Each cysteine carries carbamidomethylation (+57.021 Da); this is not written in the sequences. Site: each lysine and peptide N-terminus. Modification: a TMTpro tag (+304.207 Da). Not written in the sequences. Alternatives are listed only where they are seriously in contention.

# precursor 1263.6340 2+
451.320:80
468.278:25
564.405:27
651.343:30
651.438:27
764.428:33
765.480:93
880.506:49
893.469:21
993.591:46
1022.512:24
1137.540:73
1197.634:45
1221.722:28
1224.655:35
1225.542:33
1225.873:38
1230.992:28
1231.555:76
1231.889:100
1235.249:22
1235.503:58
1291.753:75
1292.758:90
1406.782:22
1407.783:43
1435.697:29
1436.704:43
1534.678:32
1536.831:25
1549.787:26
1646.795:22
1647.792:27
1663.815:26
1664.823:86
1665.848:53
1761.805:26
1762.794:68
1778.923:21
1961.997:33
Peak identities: 451.320 y1 +K, 564.405 y2 +L, 651.438 y3 +S, 765.480 y4 +N, 880.506 y5 +D, 993.591 y6 +L, 1291.753 y9 +ANI, 1406.782 y10 +D, 468.278 b1 +Y, 1761.805 b12, 651.343 b3-98, 764.428 b4-98, 893.469 b5-98, 1022.512 b6-98, 1137.540 b7-98, 1435.697 b10-98, 1663.815 b12-98, 1292.758 y9 M+1, 1436.704 b10-98 M+1
Rank 1: YNS[+79.9663]IEEDANILDNSLK [99%]
Modifications: phosphorylation on S3
Calculated mass: 2525.2548 Da
Precursor error: -0.5 ppm
Share of listed intensity explained: 48%
Cleavages seen: 9 of 15
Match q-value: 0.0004
Organism: Plasmodium falciparum

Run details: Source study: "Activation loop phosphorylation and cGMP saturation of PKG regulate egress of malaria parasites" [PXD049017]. Sample organism: Plasmodium falciparum 3D7. Sample conditions: strain: 3D7; material: schizonts; treatment: compound 2 for 2 h then washout for 15 min; extract: phosphopeptides (SMOAC TiO2 and Fe-NTA), high pH reversed-phase fraction; tmt mix: PKG-GFP control, pkg T695A and pkg T695E lines (rapamycin treated), 3 biological x 2 technical replicates; fraction: 4. For digestion, trypsin was used. Instrument used: Orbitrap Eclipse. Fragmentation used: CID.